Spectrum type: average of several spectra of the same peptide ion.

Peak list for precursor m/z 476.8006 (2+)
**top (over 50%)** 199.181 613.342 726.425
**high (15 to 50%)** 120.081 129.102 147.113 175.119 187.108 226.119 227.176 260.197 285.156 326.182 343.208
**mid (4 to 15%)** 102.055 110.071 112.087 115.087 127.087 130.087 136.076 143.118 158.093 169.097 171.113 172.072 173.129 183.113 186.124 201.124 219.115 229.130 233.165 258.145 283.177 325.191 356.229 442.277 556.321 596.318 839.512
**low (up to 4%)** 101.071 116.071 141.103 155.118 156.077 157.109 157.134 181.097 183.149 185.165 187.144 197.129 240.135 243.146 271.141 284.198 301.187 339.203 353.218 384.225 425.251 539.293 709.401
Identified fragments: 112.087 Imm-R-NH3 | 141.103 internal PA-CO | 143.118 internal LG-CO | 157.109 y1-H2O | 158.093 y1-NH3 | 169.097 internal PA | 171.113 internal LG | 172.072 internal GN | 175.119 y1 | 197.129 internal VP | 199.181 a2 | 227.176 b2 | 229.130 y2-NH3 | 271.141 internal GNV | 284.198 internal LLG | 285.156 internal LGN | 326.182 y3-NH3 | 343.208 y3 | 384.225 internal LGNV | 425.251 y4-NH3 | 442.277 y4 | 539.293 y5-NH3 | 556.321 y5 | 596.318 y6-NH3 | 613.342 y6 | 709.401 y7-NH3 | 726.425 y7 | 839.512 y8
Proposed sequence: LLLGNVPAR (0.99)
Monoisotopic mass: 951.5866 Da; Matched intensity: 66%; Bonds covered: 7 of 8; Protein match: 5-methyltetrahydropteroyltriglutamate--homocysteine methyltransferase (metE, P25665); Residues: 75-83; Taxon: Escherichia coli

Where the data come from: Sample species: Escherichia coli. Fragmentation technique: HCD.